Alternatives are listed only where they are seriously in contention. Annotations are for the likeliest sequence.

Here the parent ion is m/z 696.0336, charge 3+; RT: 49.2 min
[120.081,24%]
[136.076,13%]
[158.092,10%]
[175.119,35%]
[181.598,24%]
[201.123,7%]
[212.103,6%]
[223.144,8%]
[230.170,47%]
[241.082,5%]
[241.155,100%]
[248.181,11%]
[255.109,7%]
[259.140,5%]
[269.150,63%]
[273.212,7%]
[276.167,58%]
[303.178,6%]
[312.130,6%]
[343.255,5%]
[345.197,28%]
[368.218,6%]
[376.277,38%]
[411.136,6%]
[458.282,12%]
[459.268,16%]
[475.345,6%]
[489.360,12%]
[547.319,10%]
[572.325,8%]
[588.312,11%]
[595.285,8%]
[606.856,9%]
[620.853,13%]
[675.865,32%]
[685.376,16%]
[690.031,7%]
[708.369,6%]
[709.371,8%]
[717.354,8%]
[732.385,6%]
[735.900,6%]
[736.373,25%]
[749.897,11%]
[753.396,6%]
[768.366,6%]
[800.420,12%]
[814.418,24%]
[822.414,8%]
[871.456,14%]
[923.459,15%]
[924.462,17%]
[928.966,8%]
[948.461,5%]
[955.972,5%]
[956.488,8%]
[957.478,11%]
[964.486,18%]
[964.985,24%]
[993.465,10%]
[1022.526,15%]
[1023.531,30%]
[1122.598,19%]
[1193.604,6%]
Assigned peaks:
ion	m/z
immonium F	120.081
immonium Y	136.076
y1-NH3	158.092
y1	175.119
intact tag	230.170
b1	345.197
b2	458.282
y4	459.268
b5²⁺	547.319
y5	588.312
b6²⁺	620.853
y9²⁺	675.865
b7²⁺	685.376
parent-H2O³⁺	690.031
y6	717.354
b4	736.373
b8²⁺	749.897
b9²⁺	814.418
y12²⁺	871.456
b12²⁺	956.488
y8	993.465
Match: (tmt)-DLYDK(tmt)FEEELGNR
Posterior probability: 0.99
Mass error: +0.3 ppm | Intensity explained: 37% | Cleavages seen: 9 of 12 | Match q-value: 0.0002 | Precursor neutral mass: 2085.079 Da

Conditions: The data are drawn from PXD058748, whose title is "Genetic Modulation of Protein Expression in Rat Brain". organism=Rattus norvegicus. Recorded for this sample: material: whole brain. Proteins were subjected to digestion with trypsin. Setup: Orbitrap Fusion, HCD.